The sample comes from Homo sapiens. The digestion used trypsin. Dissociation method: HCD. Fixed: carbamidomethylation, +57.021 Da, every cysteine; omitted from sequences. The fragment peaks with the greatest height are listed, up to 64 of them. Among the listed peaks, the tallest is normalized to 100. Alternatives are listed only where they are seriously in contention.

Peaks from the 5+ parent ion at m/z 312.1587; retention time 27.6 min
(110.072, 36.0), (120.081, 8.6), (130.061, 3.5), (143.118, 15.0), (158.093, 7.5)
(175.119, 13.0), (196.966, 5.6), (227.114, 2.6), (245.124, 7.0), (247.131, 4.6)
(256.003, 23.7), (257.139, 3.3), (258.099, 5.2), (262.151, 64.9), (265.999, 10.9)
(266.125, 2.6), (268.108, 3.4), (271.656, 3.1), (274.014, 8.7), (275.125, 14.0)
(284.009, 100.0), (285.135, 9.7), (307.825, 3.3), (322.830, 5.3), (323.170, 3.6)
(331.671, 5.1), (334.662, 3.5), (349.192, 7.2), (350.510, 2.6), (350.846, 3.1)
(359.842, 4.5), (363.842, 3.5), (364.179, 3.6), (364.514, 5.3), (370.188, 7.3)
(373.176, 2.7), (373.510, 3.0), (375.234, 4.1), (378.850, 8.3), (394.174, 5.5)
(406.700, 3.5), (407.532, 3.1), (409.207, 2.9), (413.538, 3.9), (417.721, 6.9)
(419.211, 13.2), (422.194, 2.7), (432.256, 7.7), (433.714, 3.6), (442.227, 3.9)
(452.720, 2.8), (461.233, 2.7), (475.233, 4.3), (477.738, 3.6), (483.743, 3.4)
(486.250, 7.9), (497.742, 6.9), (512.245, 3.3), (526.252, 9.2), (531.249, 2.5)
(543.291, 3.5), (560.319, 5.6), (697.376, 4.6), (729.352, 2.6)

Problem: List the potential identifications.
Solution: MGLFHHHHQGLSR - 99%

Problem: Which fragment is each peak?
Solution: 175.12 y1; 262.15 y2; 375.23 y3; 432.26 y4; 560.32 y5; 697.38 y6; 349.19 y6 2+; 417.72 y7 2+; 486.25 y8 2+; 370.19 y9 3+; 419.21 y10 3+; 158.09 y1-NH3; 245.12 y2-NH3; 543.29 y5-NH3; 271.66 y5-H2O 2+; 409.21 y7-NH3 2+; 477.74 y8-NH3 2+; 422.19 int(FHH); 110.07 H immonium; 120.08 F immonium